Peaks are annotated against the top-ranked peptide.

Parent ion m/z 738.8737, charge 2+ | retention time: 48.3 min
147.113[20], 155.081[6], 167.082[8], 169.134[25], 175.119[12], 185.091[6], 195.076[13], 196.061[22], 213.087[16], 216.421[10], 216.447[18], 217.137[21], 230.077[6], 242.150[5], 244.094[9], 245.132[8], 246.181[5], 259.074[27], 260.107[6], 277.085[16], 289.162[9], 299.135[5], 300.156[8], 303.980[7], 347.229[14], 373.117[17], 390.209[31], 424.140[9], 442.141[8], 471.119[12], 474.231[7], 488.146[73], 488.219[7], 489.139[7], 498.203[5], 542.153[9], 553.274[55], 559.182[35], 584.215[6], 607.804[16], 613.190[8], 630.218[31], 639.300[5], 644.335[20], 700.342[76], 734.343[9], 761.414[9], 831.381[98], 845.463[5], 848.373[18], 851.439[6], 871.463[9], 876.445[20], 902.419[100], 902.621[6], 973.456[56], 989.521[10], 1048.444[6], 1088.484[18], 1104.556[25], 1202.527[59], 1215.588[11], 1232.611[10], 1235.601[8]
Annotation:
- 147.113: y1
- 246.181: y2
- 347.229: y3
- 761.414: y7
- 876.445: y8
- 989.521: y9
- 1104.556: y10
- 1232.611: y11
- 245.132: b2
- 488.219: b4
- 1215.588: y11-NH3
- 607.804: y11-H2O 2+
- 217.137: a2
Best hit: LMQDLDNNSVTVK (confidence 0.90)
Elemental formula: C61H105N17O23S
Intensity explained: 14%
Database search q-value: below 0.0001
Precursor neutral mass: 1475.733 Da
Stretches of unproven order: L1-M2, N7-V10

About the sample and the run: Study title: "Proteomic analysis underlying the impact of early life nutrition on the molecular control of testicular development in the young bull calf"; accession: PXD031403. Sample from Bos taurus. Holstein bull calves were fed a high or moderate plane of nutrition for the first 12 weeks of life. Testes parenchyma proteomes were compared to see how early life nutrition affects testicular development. Sample details: material: testes parenchyma. The proteins were cleaved with trypsin. Acquisition: HCD on Q Exactive.